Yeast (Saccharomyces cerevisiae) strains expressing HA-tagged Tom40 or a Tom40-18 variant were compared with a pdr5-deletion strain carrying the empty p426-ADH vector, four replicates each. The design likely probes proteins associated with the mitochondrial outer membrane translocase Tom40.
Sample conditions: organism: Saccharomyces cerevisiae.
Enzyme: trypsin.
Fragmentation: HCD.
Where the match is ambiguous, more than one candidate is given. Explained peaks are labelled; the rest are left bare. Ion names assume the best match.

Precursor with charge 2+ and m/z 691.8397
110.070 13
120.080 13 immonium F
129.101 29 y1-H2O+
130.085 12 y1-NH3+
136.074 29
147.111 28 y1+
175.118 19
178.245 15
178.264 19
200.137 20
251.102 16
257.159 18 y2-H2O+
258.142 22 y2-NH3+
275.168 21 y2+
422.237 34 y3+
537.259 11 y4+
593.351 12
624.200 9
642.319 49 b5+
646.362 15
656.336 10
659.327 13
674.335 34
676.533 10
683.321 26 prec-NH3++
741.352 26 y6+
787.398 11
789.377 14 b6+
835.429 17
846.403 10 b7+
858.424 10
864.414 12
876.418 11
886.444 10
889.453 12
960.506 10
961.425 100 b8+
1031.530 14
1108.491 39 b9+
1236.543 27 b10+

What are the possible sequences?
1. IREQDFGN[+0.9840]FQK: near certain, 99%

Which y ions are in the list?
y1, y2, y3, y4 and y6.

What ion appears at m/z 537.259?
m/z 537.259 corresponds to y4+, i.e. the last 4 residues (NFQK), charge 1+.

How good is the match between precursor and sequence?
Referenced to the computed m/z of 691.8386, the error is +1.6 ppm.